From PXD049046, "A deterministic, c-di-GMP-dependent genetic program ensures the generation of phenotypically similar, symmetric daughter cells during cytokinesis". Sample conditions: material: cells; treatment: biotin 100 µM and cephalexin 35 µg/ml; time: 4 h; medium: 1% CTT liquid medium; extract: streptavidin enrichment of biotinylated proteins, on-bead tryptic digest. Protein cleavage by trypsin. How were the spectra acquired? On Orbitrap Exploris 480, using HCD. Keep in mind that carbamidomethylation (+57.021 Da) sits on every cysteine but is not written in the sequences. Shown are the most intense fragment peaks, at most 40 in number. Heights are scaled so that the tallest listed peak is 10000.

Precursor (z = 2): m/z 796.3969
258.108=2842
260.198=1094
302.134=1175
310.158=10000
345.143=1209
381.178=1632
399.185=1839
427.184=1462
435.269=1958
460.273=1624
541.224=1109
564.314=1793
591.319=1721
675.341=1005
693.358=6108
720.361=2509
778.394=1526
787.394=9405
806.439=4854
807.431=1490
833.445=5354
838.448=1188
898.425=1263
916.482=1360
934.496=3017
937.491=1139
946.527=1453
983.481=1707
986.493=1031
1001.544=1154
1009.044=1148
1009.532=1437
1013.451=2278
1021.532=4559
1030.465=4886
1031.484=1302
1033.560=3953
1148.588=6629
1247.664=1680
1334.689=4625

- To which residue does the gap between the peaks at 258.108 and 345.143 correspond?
  A residue mass of 87.032, that of serine (S), matches the observed gap of 87.035.

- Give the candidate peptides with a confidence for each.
  QESVDSILEMAELK - very strong

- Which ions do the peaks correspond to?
  y2 (260.198) | y4 (460.273) | y5 (591.319) | y6 (720.361) | y7 (833.445) | y8 (946.527) | y9 (1033.560) | y10 (1148.588) | y11 (1247.664) | y12 (1334.689) | b2 (258.108) | b3 (345.143) | b4-NH3 (427.184) | b5-H2O (541.224) | p-H2O^2 (787.394) | int(SVD) (302.134)